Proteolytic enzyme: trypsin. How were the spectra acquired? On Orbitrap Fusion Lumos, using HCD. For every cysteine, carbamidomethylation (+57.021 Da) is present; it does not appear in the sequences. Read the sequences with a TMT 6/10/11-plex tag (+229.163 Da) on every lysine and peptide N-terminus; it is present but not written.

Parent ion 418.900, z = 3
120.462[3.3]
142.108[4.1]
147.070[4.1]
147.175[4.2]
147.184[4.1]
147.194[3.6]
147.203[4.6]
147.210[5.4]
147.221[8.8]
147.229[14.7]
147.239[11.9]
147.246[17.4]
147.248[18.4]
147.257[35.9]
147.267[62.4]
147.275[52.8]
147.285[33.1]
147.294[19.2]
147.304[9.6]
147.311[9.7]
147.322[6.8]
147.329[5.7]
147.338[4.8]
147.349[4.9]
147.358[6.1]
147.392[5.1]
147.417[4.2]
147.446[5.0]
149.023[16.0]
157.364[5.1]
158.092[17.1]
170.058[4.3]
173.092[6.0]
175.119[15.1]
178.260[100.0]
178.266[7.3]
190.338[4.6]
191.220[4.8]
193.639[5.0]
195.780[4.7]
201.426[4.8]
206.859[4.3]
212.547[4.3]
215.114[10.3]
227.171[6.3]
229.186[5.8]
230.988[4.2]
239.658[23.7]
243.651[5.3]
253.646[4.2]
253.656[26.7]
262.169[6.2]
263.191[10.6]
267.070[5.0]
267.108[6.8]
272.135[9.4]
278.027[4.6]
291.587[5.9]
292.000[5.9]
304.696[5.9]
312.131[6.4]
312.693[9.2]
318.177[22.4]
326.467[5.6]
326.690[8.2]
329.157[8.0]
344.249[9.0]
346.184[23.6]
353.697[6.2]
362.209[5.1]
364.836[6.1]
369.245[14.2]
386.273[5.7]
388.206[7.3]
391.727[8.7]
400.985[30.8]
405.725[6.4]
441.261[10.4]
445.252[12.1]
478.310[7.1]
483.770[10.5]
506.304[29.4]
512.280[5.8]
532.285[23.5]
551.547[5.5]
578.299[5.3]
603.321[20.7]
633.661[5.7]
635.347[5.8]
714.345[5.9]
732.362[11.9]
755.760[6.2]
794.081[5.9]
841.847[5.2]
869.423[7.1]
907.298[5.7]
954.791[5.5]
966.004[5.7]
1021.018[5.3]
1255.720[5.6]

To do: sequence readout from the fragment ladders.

The precursor at m/z 418.900 with charge 3+ has a neutral mass of 1253.678 Da.

Here is the y series, read from the C-terminus and starting from water plus a proton (19.018):
y1 175.119: +156.101 = R
y? 346.184: +171.065 = a mass that would fit G + N
y? 445.252: +99.068 = V
y? 532.285: +87.033 = S
y? 603.321: +71.036 = A
y? 732.362: +129.041 = E
y? 869.423: +137.061 = H
From the final y ion to the full peptide (MH+): 385.26 = R with the terminal +229.16

Together the steps give RHEASV[171.065]R, with each open stretch written as its mass.

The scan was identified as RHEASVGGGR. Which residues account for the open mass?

GGG accounts for the 171.065 gap (calc. 171.064).
Peptide mass: 1253.679 Da (calculated).

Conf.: 0.99
Marked peaks: y1-NH3 (158.092), y1 (175.119), b1²⁺ (193.639), y2-NH3 (215.114), b2-NH3²⁺ (253.656), b2²⁺ (262.169), y3-NH3 (272.135), b3-NH3²⁺ (318.177), b3²⁺ (326.690), y4-NH3 (329.157), y4 (346.184), b4-NH3²⁺ (353.697), b4²⁺ (362.209), b1 (386.273), b5²⁺ (405.725), y5 (445.252), b7²⁺ (483.770), b2-NH3 (506.304), b8²⁺ (512.280), y6 (532.285), y7 (603.321), b3-NH3 (635.347), y8 (732.362), y9 (869.423)